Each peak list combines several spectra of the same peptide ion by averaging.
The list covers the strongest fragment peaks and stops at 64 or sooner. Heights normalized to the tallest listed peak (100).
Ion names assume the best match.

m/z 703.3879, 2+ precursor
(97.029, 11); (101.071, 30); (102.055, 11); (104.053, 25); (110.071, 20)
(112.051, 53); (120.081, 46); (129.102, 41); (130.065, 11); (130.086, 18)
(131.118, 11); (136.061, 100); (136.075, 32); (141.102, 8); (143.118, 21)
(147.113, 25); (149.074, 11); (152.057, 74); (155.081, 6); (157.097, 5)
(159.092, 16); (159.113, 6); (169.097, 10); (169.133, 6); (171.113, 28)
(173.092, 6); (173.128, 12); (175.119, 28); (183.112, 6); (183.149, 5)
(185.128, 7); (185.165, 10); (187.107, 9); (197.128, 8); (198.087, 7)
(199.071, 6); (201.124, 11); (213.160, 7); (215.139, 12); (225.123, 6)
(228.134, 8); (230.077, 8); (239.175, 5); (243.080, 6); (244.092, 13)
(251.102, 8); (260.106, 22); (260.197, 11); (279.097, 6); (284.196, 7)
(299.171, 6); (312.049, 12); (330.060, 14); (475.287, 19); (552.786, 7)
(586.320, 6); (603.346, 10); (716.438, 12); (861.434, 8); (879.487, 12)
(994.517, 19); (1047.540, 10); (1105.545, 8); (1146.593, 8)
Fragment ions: y1+ (147.113), y2+ (260.197), y4+ (475.287), y5+ (603.346), y7+ (879.487), y8+ (994.517), b2+ (171.113), b3+ (284.196), y1-H2O+ (129.102), y1-NH3+ (130.086), y5-NH3+ (586.320), y9-NH3+ (1105.545), y9-H2O++ (552.786), a2+ (143.118), internal GLQ (299.171), immonium Q (101.071), immonium Y (136.075)
Peptide: IGLQN(+0.98)YLQSQIK (confidence 99%)
Mods: deamidation on N5
Cleavages seen: 8 of 11

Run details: Sample origin: Escherichia coli. MS/MS fragmentation: HCD.